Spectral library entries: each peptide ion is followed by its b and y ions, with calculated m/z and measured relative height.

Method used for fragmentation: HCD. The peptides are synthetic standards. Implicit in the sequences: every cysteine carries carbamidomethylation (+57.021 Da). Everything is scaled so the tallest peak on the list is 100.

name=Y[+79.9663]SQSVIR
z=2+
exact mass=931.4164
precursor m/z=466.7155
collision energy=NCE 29
# Peak m/z	rel_int	annotation
175.119	43	y(1)
288.203	43	y(2)
301.685	2	y(5)++
331.069	18	b(2)
387.271	23	y(3)
459.128	17	b(3)
474.303	100	y(4)
546.160	4	b(4)
602.362	54	y(5)
645.228	1	b(5)
689.394	35	y(6)
//

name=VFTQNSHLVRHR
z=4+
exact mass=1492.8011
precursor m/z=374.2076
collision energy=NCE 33
# Peak m/z	rel_int	annotation
175.119	54	y(1)
247.144	4	b(2)
284.177	4	y(4)++
312.178	16	y(2)
340.719	11	y(5)++
409.249	16	y(6)++
416.562	2	y(10)+++
452.765	36	y(7)++
468.279	3	y(3)
476.250	3	b(4)
509.786	100	y(8)++
567.347	3	y(4)
573.816	66	y(9)++
624.339	58	y(10)++
680.431	3	y(5)
//

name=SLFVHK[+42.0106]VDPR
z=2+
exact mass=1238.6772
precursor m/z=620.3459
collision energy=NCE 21
# Peak m/z	rel_int	annotation
272.172	100	y(2)
348.192	3	b(3)
387.199	2	y(3)
446.754	2	y(7)++
520.288	2	y(8)++
584.319	3	b(5)
656.373	2	y(5)
754.425	4	b(6)
793.432	4	y(6)
853.493	3	b(7)
892.500	2	y(7)
968.520	92	b(8)
1039.568	2	y(8)
//

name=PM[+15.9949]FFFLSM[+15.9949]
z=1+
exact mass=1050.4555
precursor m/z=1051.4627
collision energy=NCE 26
# Peak m/z	rel_int	annotation
166.053	11	y(1)
245.095	30	b(2)
392.164	37	b(3)
539.232	63	b(4)
660.306	15	y(5)
686.301	79	b(5)
799.385	100	b(6)
807.375	18	y(6)
886.417	43	b(7)
//